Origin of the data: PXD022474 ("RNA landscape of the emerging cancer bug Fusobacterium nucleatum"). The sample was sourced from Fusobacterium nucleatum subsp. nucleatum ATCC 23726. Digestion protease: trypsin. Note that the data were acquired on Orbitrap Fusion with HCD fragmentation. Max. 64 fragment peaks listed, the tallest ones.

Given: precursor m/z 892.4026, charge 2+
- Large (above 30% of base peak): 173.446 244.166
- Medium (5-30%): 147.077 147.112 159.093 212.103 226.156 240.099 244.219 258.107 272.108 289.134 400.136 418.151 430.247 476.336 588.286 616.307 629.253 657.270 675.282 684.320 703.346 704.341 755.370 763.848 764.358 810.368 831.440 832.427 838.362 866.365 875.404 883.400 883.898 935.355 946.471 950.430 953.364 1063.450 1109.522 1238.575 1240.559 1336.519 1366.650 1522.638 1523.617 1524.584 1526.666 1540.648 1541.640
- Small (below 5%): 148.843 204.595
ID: EQC(cam)KEYDKSGEWPK [0.99]
Monoisotopic mass: 1782.7883 Da | Error: +1.3 ppm | Matched intensity: 67% | Bond coverage: 11 of 13 | Precursor neutral mass: 1782.791 Da
Annotated peaks: y1 (147.11) | imm(W) (159.09) | y2-H2O (226.16) | b2-H2O (240.10) | y2 (244.17) | b2 (258.11) | internal C(cam)K (289.13) | b3-H2O (400.14) | y3 (430.25) | y5 (616.31) | b5-H2O (657.27) | b5 (675.28) | y6 (703.35) | y12++ (763.85) | y7 (831.44) | precursor-H2O++ (883.40) | precursor-NH3++ (883.90) | b7-H2O (935.36) | y8 (946.47) | b7 (953.36) | b8-H2O (1063.45) | y9 (1109.52) | y10 (1238.58) | y11 (1366.65) | b12-H2O (1522.64) | b12-NH3 (1523.62) | y12 (1526.67) | b12 (1540.65) | b12 13C (1541.64)